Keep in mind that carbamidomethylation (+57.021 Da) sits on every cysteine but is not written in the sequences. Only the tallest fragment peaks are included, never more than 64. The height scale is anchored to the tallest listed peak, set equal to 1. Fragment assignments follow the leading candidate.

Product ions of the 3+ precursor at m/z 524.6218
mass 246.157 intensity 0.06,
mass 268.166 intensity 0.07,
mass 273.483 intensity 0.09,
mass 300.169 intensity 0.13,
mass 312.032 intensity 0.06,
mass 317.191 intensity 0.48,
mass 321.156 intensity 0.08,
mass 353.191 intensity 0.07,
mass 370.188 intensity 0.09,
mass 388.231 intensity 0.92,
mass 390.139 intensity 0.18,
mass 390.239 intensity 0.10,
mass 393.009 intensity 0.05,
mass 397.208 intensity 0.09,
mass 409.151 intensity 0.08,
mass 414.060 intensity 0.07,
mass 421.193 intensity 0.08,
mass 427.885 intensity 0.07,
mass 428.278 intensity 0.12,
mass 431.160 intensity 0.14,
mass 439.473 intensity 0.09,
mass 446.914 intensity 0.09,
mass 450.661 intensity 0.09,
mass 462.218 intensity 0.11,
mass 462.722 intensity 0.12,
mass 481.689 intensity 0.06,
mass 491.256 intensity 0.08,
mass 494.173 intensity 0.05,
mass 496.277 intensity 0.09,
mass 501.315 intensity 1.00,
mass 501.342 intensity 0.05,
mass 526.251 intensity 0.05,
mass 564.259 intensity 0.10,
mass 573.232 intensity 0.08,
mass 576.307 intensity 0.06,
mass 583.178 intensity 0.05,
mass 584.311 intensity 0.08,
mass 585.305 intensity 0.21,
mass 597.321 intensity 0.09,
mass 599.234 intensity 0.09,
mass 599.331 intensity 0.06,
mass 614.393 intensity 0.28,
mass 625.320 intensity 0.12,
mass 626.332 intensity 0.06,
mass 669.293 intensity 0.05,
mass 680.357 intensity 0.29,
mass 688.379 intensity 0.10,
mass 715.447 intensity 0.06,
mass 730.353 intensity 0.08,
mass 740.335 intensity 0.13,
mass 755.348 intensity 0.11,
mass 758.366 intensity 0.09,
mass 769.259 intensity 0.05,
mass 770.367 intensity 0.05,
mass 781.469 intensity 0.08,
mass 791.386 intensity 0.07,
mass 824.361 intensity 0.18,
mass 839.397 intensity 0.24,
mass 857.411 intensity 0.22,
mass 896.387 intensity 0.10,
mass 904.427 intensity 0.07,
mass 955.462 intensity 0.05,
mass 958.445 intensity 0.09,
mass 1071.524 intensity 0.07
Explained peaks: [(246.157, "y2 +AR"), (317.191, "y3 +A"), (388.231, "y4 +A"), (501.315, "y5 +L"), (614.393, "y6 +L"), (715.447, "y7 +T"), (268.166, "b3 +VPA"), (496.277, "b5 +VE"), (625.320, "b6 +E"), (857.411, "b8 +MT"), (958.445, "b9 +T"), (300.169, "y3-NH3"), (839.397, "b8-H2O"), (597.321, "a6"), (397.208, "int PAVE"), (526.251, "int PAVEE")]
Possible peptides:
  VPAVEEMTTLLAAAR, probability 0.99
PTMs: none
Precursor neutral mass: 1570.844 Da
Stretches of unproven order: V1-A3, V4-E5, M7-T8, A14-R15

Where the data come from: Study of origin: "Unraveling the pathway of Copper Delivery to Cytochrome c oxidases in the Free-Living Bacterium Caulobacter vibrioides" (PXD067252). In terms of species, the sample is from Caulobacter vibrioides NA1000. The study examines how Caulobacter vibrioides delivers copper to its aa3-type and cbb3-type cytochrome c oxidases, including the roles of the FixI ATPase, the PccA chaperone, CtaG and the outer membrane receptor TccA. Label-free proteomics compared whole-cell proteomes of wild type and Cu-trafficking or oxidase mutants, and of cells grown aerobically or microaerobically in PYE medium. Sample conditions: strain: NA1000; material: whole cells. Cleaved with trypsin. Spectra from timsTOF Pro.